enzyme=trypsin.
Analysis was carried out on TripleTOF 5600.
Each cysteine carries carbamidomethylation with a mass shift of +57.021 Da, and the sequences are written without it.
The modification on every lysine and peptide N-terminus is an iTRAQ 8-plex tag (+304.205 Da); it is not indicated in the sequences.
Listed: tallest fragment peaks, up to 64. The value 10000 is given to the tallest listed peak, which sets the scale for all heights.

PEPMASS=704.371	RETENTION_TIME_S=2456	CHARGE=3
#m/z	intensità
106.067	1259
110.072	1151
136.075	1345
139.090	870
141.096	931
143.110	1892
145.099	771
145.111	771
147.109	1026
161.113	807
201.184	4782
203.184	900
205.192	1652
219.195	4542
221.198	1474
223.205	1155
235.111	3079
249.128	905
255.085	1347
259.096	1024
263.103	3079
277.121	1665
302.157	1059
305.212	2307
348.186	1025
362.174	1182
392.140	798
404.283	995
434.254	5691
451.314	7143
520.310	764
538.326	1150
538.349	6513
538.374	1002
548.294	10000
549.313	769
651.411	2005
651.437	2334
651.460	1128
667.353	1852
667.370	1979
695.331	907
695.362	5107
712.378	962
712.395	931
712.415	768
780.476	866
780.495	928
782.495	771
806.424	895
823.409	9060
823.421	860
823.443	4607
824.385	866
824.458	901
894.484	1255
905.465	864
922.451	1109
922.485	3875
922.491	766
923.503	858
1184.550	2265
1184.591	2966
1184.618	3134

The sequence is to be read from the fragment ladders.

Given a precursor m/z of 704.371 and a charge of 3+, the neutral mass equals 2110.091 Da.

From a start of water plus a proton (19.018), the y ions read from the C-terminal end:
y1 451.314: +432.296 = K(+304.21)
y2 538.349: +87.035 = S
y3 651.437: +113.088 = L/I
y4 780.476: +129.039 = E
What is left from the last y ion to MH+: 1330.62 = residues left unassigned

b series, N-terminal end first, starting from the mass of a proton (1.007):
b1 434.254: +433.247 = E with the terminal +304.21
b2 548.294: +114.040 = N
b3 695.362: +147.068 = F
b4 823.421: +128.059 = Q
b5 922.491: +99.070 = V
b7 1184.591: +262.100 = perhaps D + F, or M + M (order unknown)

Given the precursor mass, the b ion at 1184.591 and the y ion at 780.476 break bonds that are 147.04 apart: F

Partial sequence: ENFQV[262.100]FELSK. Any L could be I.

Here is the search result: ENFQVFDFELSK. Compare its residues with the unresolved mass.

262.100 Da is FD, whose residues add up to 262.095.
Peptide mass: 2110.120 Da (calculated).

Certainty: 0.99
Explained peaks: b2 = 548.294; y1 = 451.314; y2 = 538.349; b1 = 434.254; b3 = 695.362; b7 = 1184.591; y3 = 651.437; intact tag = 305.212; a3 = 667.370; y4 = 780.476; b5-NH3 = 905.465; b4 = 823.421; b5 = 922.491; a2 = 520.310